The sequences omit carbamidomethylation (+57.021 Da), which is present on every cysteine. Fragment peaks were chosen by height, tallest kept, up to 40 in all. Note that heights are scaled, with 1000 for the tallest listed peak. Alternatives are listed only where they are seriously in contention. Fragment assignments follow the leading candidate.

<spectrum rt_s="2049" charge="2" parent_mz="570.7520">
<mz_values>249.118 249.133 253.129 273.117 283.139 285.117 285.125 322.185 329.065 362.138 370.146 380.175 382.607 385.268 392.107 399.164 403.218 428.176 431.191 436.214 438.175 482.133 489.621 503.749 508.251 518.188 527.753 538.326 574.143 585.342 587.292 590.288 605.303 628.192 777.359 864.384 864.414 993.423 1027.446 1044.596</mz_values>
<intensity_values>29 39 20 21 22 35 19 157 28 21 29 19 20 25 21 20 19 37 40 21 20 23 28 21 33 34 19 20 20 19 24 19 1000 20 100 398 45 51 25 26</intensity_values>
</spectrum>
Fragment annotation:
322.185 → y2
380.175 → y7-18^2
431.191 → internal PADF
508.251 → y4
518.188 → b5-18
587.292 → y5-18
605.303 → y5
777.359 → y7
864.384 → y8
993.423 → y9
Call: FESGDPADFR
Match confidence: 0.99
Modified residues: none
Elemental formula: C50H69N13O18
Cleavages seen: 6 of 9
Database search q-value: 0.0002
Stretches of unproven order: G4-D5, A7-D8, F9-R10

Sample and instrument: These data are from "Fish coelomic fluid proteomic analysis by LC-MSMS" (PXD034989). Proteins were digested with trypsin. Run on timsTOF Pro.